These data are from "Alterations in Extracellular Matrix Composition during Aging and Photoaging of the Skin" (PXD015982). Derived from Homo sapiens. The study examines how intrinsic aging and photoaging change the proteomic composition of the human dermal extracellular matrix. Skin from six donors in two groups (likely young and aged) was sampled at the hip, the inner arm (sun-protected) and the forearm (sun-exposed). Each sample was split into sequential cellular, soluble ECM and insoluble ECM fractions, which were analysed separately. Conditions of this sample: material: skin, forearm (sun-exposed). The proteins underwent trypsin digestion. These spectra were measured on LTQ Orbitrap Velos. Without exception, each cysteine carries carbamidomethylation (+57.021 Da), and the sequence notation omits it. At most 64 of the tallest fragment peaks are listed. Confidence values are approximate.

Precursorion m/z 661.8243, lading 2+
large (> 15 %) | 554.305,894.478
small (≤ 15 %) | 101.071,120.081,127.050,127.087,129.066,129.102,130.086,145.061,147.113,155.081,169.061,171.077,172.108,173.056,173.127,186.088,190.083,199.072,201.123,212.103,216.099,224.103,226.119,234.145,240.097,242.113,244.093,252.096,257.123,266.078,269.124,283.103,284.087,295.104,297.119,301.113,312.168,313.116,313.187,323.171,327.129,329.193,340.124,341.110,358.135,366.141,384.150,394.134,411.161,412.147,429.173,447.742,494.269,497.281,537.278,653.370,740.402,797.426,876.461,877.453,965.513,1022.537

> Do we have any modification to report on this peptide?
No, there is none to report.

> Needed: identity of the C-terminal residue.
R, that is, arginine.

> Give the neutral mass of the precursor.
Mass (neutral) 1321.634 Da, computed as (m/z − 1.00728) × 2.

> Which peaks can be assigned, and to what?
y3 329.193, y5 497.281, y6 554.305, y7 653.370, y8 740.402, y9 797.426, y10 894.478, y10 2+ 447.742, y11 965.513, y12 1022.537, b2 173.056, b3 301.113, b4 358.135, b5 429.173, y3-NH3 312.168, y6-NH3 537.278, y10-H2O 876.461, y10-NH3 877.453, b3-H2O 283.103, b3-NH3 284.087, b4-H2O 340.124, b4-NH3 341.110, b5-H2O 411.161, b5-NH3 412.147, a2 145.061, internal PG-CO 127.087, internal GA 129.066, internal PG 155.081, internal QG 186.088, internal DQ-CO 216.099, internal PGS-H2O 224.103, internal GAP 226.119, internal PGS 242.113, internal DQ 244.093, internal QGA 257.123, internal PAGP 323.171, imm. Q 101.071

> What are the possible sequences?
GDQGAPGSVGPAGPR (very strong)

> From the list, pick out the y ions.
y3, y5, y6, y7, y8, y9, y10, y11 and y12.

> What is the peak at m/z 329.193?
The m/z 329.193 peak is y3, meaning the last 3 residues (GPR), charge 1+.